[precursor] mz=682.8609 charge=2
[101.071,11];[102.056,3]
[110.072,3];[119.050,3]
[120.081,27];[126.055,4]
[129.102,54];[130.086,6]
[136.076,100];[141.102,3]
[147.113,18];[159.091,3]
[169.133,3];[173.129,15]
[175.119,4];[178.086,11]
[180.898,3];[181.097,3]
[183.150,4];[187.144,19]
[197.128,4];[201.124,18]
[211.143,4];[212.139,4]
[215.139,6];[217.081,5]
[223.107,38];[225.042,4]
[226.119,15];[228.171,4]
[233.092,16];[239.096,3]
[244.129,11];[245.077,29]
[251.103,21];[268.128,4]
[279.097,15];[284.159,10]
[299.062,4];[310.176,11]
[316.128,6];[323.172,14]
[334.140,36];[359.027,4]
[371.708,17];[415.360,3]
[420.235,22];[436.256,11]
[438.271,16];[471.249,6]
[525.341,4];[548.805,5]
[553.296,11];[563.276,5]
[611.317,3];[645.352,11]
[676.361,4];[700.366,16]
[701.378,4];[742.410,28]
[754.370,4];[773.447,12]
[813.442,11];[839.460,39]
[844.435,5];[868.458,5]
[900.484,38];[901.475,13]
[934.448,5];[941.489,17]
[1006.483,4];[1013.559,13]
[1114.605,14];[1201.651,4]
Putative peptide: YSTLSLFDKYK (99%)
PTMs: none
Formula: C65H97N13O19
Calculated mass: 1363.7024 Da
Precursor mass error: +3.6 ppm
Bonds covered: 10 of 10
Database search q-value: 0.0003
Neutral mass: 1363.707 Da
Stretches of unproven order: none
Fragment ions: immonium F = 120.081 | y1-H2O = 129.102 | y1-NH3 = 130.086 | immonium Y = 136.076 | y1 = 147.113 | internal-LS-CO = 173.129 | internal-TL-CO = 187.144 | internal-TL-H2O = 197.128 | internal-LS = 201.124 | internal-TL = 215.139 | a2 = 223.107 | b2-H2O = 233.092 | internal-DK = 244.129 | b2 = 251.103 | y2 = 310.176 | b3-H2O = 334.140 | y3 = 438.271 | y9-H2O++ = 548.805 | y4 = 553.296 | y5 = 700.366 | y6 = 813.442 | y7 = 900.484 | y8 = 1013.559 | y9 = 1114.605 | y10 = 1201.651

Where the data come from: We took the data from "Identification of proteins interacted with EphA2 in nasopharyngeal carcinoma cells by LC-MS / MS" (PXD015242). Species of origin: Homo sapiens. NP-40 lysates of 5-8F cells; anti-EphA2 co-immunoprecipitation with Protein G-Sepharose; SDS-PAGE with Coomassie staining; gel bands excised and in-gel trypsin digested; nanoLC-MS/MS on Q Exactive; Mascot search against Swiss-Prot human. Sample conditions: strain: 5-8F nasopharyngeal carcinoma cell line; material: cell lysate; health: nasopharyngeal carcinoma; extract: anti-EphA2 co-immunoprecipitate, SDS-PAGE in-gel tryptic digest. Protein cleavage by trypsin. Peptides were fragmented with HCD and the spectra were recorded on Q Exactive.